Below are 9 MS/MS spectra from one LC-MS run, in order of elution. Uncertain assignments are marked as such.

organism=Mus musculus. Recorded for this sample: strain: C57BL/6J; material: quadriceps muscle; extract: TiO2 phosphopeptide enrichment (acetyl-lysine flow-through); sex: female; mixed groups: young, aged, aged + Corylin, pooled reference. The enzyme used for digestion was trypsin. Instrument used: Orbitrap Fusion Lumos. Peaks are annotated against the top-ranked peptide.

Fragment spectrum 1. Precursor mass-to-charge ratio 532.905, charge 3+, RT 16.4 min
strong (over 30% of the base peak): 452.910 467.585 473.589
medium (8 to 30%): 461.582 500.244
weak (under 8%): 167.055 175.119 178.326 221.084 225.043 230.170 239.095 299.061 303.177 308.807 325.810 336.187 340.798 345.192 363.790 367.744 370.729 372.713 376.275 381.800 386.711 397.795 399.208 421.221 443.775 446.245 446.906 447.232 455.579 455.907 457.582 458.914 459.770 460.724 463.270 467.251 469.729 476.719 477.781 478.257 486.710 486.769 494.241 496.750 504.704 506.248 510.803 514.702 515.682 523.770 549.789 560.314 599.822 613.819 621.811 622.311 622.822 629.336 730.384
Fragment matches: {"parent-H3PO4(3+)": 500.244, "y4": 447.232, "y5": 560.314, "tag ion": 230.170, "b4-H3PO4(2+)": 336.187, "y1": 175.119, "y6-H3PO4": 629.336, "b5-H3PO4(2+)": 386.711, "b2": 446.245, "y7-H3PO4": 730.384, "y2": 303.177}
First choice: [TMT6plex]-SES[Phospho]RTS[Phospho]LGSQR, likely, 75%; [TMT6plex]-S[Phospho]ESRTS[Phospho]LGSQR, long shot, 15%
Protein's organism: Mus musculus
Measured neutral mass: 1595.693 Da

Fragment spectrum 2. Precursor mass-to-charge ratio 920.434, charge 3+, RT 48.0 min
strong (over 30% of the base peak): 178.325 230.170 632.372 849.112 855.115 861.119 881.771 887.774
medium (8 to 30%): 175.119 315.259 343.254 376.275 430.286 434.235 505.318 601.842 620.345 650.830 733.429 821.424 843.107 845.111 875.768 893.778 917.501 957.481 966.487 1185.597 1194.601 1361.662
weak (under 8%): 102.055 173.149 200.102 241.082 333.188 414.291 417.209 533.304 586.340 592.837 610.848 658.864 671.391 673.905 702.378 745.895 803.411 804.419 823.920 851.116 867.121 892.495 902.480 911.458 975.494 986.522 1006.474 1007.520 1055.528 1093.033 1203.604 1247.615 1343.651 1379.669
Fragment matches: {"tag ion": 230.170, "y6": 632.372, "parent-H3PO4(3+)": 887.774, "b8-H3PO4(2+)": 601.842, "y1": 175.119, "b1": 343.254, "y4": 434.235, "y9": 917.501, "y14-H3PO4": 1361.662, "b2": 430.286, "b8(2+)": 650.830, "a1": 315.259, "y8": 804.419, "y5": 533.304, "y4-NH3": 417.209, "b11-H3PO4(2+)": 745.895, "y3": 333.188, "b4-H3PO4": 586.340, "b9-H3PO4(2+)": 658.864, "b10-H3PO4(2+)": 702.378, "y13-H3PO4": 1247.615, "y10-H3PO4": 986.522}
First choice: [TMT6plex]-LSSS[Phospho]K[TMT6plex]SGDNSSSS[Phospho]LGDVVTGTR, long shot, 35%; [TMT6plex]-LSS[Phospho]SK[TMT6plex]SGDNSSSS[Phospho]LGDVVTGTR, long shot, 35%; [TMT6plex]-LSSSK[TMT6plex]S[Phospho]GDNSSSS[Phospho]LGDVVTGTR, long shot, 15%; another sequence or form, long shot, 15%
Protein's organism: Mus musculus
Measured neutral mass: 2758.280 Da

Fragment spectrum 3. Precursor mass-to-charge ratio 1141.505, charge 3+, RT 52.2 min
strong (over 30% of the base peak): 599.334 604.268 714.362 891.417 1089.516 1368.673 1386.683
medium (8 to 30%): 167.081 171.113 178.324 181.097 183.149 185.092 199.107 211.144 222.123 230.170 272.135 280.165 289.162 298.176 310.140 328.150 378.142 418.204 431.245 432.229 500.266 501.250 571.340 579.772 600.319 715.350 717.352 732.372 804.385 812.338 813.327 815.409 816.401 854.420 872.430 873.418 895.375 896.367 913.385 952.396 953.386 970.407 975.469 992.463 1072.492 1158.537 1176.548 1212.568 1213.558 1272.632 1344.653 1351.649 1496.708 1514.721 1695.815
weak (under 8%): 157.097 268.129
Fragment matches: {"y10": 1089.516, "y13-H2O": 1368.673, "y13": 1386.683, "b5-H3PO4": 714.362, "b4-H3PO4": 599.334, "y8": 891.417, "y5": 604.268, "y11": 1176.548, "y3": 418.204, "internal PT-H2O": 181.097, "b7-H3PO4": 872.430, "y7": 804.385, "internal PTE-H2O": 310.140, "b3-H3PO4": 500.266, "b7-H2O": 952.396, "internal PL-CO": 183.149, "y10-NH3": 1072.492, "y11-H2O": 1158.537, "b5": 812.338, "y11-H2O(2+)": 579.772, "b6-H2O": 895.375, "y16-H2O": 1695.815, "b7": 970.407, "y6": 717.352, "internal PTE": 328.150, "y2": 289.162, "internal PT": 199.107, "y9": 992.463, "tag ion": 230.170, "internal LG": 171.113, "internal PLS-H2O": 280.165, "internal PL": 211.144, "b6-H3PO4": 815.409, "b6-NH3": 896.367, "b7-NH3": 953.386, "b2": 431.245, "y2-NH3": 272.135, "internal PLS": 298.176, "internal PS": 185.092, "b6": 913.385, "internal PS-H2O": 167.081, "internal PS-CO": 157.097}
First choice: [TMT6plex]-SNS[Phospho]VDTGPSSSLST[Phospho]PTEPLSPTSSLGEERN, long shot, 15%; [TMT6plex]-SNS[Phospho]VDTGPSSSLSTPTEPLS[Phospho]PTSSLGEERN, long shot, 15%; [TMT6plex]-SNS[Phospho]VDTGPSS[Phospho]SLSTPTEPLSPTSSLGEERN, long shot, 15%; [TMT6plex]-SNS[Phospho]VDTGPS[Phospho]SSLSTPTEPLSPTSSLGEERN, long shot, 15%; another sequence or form, toss-up, 40%
Measured neutral mass: 3421.493 Da

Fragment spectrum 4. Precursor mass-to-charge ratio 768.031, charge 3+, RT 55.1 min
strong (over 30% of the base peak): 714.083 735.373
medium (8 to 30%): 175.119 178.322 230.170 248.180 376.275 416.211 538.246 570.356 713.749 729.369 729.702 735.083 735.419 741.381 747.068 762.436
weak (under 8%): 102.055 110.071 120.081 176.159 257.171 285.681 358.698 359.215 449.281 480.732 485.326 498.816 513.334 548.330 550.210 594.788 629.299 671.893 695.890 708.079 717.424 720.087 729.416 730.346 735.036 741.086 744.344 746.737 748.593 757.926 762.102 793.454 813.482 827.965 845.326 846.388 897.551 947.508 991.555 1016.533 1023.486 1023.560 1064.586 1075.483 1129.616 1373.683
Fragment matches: {"parent-H3PO4(3+)": 735.373, "tag ion": 230.170, "b8(2+)": 538.246, "y1": 376.275, "b6(2+)": 416.211, "y3": 570.356, "b12-H3PO4(2+)": 744.344, "imm H": 110.071, "b8": 1075.483, "y4": 717.424, "y8-H3PO4": 1129.616, "y2": 513.334, "y2(2+)": 257.171, "b5(2+)": 358.698, "b10-H3PO4(2+)": 629.299, "imm F": 120.081, "b14-H3PO4(2+)": 846.388, "b7(2+)": 480.732, "y4(2+)": 359.215, "imm E": 102.055, "y6": 947.508, "y10-H3PO4": 1373.683, "y7-H3PO4": 1016.533, "b9(2+)": 594.788, "y3(2+)": 285.681}
First choice: [TMT6plex]-ASRGDDEDIS[Phospho]TEFGHK[TMT6plex], near certain, 98%
Modified residues: a TMT 6/10/11-plex tag on the N-terminus, phosphorylation on S10 and a TMT 6/10/11-plex tag on K16
Protein's organism: Mus musculus
Measured neutral mass: 2301.071 Da
Stretches of unproven order: A1-D5, T11-E12

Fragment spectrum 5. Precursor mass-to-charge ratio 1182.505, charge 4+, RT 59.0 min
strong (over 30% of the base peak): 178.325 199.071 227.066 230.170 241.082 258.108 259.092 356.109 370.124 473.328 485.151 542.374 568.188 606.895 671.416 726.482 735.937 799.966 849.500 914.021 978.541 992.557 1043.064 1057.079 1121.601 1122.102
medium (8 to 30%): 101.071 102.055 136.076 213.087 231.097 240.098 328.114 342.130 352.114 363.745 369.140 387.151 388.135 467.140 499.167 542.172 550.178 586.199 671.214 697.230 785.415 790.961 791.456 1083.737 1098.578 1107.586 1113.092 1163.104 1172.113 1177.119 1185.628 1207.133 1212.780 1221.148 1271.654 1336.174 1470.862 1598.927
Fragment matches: {"b3-H3PO4": 356.109, "b2-H3PO4": 227.066, "y10(2+)": 849.500, "b4-H3PO4": 485.151, "internal EE": 259.092, "internal EE-H2O": 241.082, "y9(2+)": 799.966, "y11(2+)": 914.021, "y4": 726.482, "y5(2+)": 542.374, "tag ion": 230.170, "y2": 473.328, "y12(2+)": 978.541, "y13(2+)": 1043.064, "y7(2+)": 671.416, "internal EEE-H2O": 370.124, "y8(2+)": 735.937, "internal EQ": 258.108, "y6(2+)": 606.895, "y16(2+)": 1207.133, "y14(2+)": 1107.586, "internal EQ-H2O": 240.098, "y5": 1083.737, "internal EEE": 388.135, "imm E": 102.055, "internal ET": 231.097, "y15-NH3(2+)": 1163.104, "y9-NH3(2+)": 791.456, "internal EEQ-H2O": 369.140, "y8": 1470.862, "y9-H2O(2+)": 790.961, "internal ET-H2O": 213.087, "y6": 1212.780, "y17(2+)": 1271.654, "y9": 1598.927, "internal EEQ": 387.151, "imm Y": 136.076, "b5-H3PO4": 586.199, "imm Q": 101.071, "y4(2+)": 363.745, "y18(2+)": 1336.174, "y14-H2O(2+)": 1098.578}
First choice: [Acetyl]-S[Phospho]DEETEQVEEQY[Phospho]EEEEEAQEEEEVQEEEK[TMT6plex]PRPK[TMT6plex], very likely, 95%
Modified residues: acetylation on the N-terminus, phosphorylation on S1, phosphorylation on Y12, a TMT 6/10/11-plex tag on K29 and a TMT 6/10/11-plex tag on K33
Protein's organism: Mus musculus
Measured neutral mass: 4725.991 Da
Stretches of unproven order: S1-E15, A18-Q19, P30-R31, P32-K33

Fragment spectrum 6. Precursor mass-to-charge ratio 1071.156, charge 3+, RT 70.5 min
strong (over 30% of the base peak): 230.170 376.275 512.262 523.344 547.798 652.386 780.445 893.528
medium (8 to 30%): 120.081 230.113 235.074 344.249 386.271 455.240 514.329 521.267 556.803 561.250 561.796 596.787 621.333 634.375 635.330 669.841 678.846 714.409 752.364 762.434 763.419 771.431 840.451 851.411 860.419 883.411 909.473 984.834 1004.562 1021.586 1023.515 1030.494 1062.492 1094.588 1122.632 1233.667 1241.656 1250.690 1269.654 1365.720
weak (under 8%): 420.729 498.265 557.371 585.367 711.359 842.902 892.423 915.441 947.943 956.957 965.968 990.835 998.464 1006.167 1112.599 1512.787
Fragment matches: {"y4": 780.445, "y2": 523.344, "y1": 376.275, "y3": 652.386, "y5": 893.528, "tag ion": 230.170, "y6": 1021.586, "y4-NH3": 763.419, "b5": 714.409, "y7": 1122.632, "imm F": 120.081, "y4-H2O": 762.434, "b1": 386.271, "y8": 1250.690, "y8-NH3": 1233.667, "y6-NH3": 1004.562, "b7-H3PO4": 840.451, "b9-H3PO4(2+)": 561.250, "y3-H2O": 634.375, "y9": 1365.720, "b6": 771.431, "internal QT": 230.113, "b3": 514.329, "internal SM[Oxidation]": 235.074, "b7-H3PO4(2+)": 420.729, "a4": 557.371, "b4": 585.367, "y10": 1512.787}
First choice: [TMT6plex]-RAGAEGS[Phospho]S[Phospho]NVFSM[Oxidation]FDQTQIQEFK[TMT6plex], toss-up, 55%; [TMT6plex]-RAGAEGS[Phospho]SNVFS[Phospho]M[Oxidation]FDQTQIQEFK[TMT6plex], toss-up, 40%
Protein's organism: Mus musculus
Measured neutral mass: 3210.446 Da

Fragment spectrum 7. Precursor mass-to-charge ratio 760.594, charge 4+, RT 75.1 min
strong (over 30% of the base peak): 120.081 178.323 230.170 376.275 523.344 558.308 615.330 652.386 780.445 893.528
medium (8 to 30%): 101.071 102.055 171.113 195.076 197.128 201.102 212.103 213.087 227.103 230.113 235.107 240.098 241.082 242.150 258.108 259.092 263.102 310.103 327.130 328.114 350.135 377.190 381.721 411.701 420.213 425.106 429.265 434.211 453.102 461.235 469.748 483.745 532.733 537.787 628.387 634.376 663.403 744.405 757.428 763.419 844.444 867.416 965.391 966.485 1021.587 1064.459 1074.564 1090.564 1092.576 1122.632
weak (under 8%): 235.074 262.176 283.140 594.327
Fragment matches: {"y1": 376.275, "y2": 523.344, "imm F": 120.081, "y3": 652.386, "y4": 780.445, "tag ion": 230.170, "y5": 893.528, "b5": 615.330, "b4": 558.308, "b3": 429.265, "y4-NH3": 763.419, "internal AEGS[Phospho]": 425.106, "y3-H2O": 634.376, "imm E": 102.055, "internal QT": 230.113, "imm Q": 101.071, "internal FS": 235.107, "b8-H3PO4": 965.391, "internal FD": 263.102, "y6": 1021.587, "y4-H2O(2+)": 381.721, "internal QT-H2O": 212.103, "internal QE": 258.108, "internal QI": 242.150, "y7": 1122.632, "internal QE-H2O": 240.098, "b9-H3PO4": 1064.459, "y2(2+)": 262.176}
First choice: [TMT6plex]-AGAEGS[Phospho]S[Phospho]NVFSMFDQTQIQEFK[TMT6plex], near certain, 99%
Modified residues: a TMT 6/10/11-plex tag on the N-terminus, phosphorylation on S6, phosphorylation on S7 and a TMT 6/10/11-plex tag on K22
Protein's organism: Mus musculus
Measured neutral mass: 3038.347 Da
Stretches of unproven order: A1-A3, S6-Q15

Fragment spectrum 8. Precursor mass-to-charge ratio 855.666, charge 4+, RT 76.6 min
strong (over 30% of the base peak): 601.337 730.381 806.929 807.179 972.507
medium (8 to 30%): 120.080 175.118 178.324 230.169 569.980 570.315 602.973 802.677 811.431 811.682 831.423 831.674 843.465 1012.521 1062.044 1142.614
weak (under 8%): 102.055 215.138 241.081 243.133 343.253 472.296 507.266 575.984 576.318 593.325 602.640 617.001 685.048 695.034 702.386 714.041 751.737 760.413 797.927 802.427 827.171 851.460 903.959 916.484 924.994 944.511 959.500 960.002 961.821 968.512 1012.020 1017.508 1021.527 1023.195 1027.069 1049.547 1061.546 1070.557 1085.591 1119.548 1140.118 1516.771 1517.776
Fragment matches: {"b3": 601.337, "b6": 972.507, "b4": 730.381, "b5": 843.465, "imm F": 120.080, "b8": 1142.614, "tag ion": 230.169, "y1": 175.118, "y15(3+)": 602.640, "b7": 1085.591, "imm E": 102.055, "b12-H3PO4 M+1": 1517.776, "b1": 343.253, "b2": 472.296, "a4": 702.386, "a6": 944.511, "y7": 851.460, "b12-H3PO4": 1516.771}
First choice: [TMT6plex]-LEEELELGFSAS[Phospho]PPSRS[Phospho]PPRFELSSLR, long shot, 30%; [TMT6plex]-LEEELELGFSAS[Phospho]PPS[Phospho]RSPPRFELSSLR, long shot, 15%; [TMT6plex]-LEEELELGFS[Phospho]ASPPSRS[Phospho]PPRFELSSLR, long shot, 10%; [TMT6plex]-LEEELELGFSASPPS[Phospho]RS[Phospho]PPRFELSSLR, long shot, 10%; another sequence or form, long shot, 35%
Measured neutral mass: 3418.635 Da

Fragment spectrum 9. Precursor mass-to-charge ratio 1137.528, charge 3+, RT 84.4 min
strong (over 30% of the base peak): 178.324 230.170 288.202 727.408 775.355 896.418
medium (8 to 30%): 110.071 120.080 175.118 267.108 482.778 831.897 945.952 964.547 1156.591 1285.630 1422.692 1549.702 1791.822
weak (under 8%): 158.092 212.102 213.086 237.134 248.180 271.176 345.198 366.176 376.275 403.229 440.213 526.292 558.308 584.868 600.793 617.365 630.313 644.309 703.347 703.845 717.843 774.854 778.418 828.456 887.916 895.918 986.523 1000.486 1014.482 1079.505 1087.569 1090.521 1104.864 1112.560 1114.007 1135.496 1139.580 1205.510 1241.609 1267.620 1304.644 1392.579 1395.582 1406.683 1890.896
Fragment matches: {"y2": 288.202, "b9(2+)": 775.355, "b11(2+)": 896.418, "y6": 727.408, "tag ion": 230.170, "imm H": 110.071, "b4": 964.547, "y1": 175.118, "b9": 1549.702, "b10(2+)": 831.897, "b4(2+)": 482.778, "b11": 1791.822, "y11-H3PO4": 1156.591, "imm F": 120.080, "b12(2+)": 945.952, "y12-H3PO4": 1285.630, "internal HE": 267.108, "y13-H3PO4": 1422.692, "y9": 986.523, "internal EVH": 366.176, "y2-NH3": 271.176, "b6(2+)": 600.793, "y3": 403.229, "internal PN": 212.102, "b7(2+)": 644.309, "b12": 1890.896, "internal VH": 237.134, "internal PNID": 440.213, "y7": 828.456, "y1-NH3": 158.092, "y10": 1087.569, "b8(2+)": 717.843, "b1": 345.198, "b13(2+)": 1014.482, "b5(2+)": 526.292, "parent-H3PO4(3+)": 1104.864}
First choice: [TMT6plex]-DK[TMT6plex]FDSC[Methylthio]SFDLEVHES[Phospho]TGTTPNIDIR, very likely, 95%
Modified residues: a TMT 6/10/11-plex tag on the N-terminus, a TMT 6/10/11-plex tag on K2, methylthio (MMTS) blocking on C6 and phosphorylation on S15
Protein's organism: Mus musculus
Measured neutral mass: 3409.562 Da
Stretches of unproven order: K2-D4, E14-S15, G17-T18, P20-I22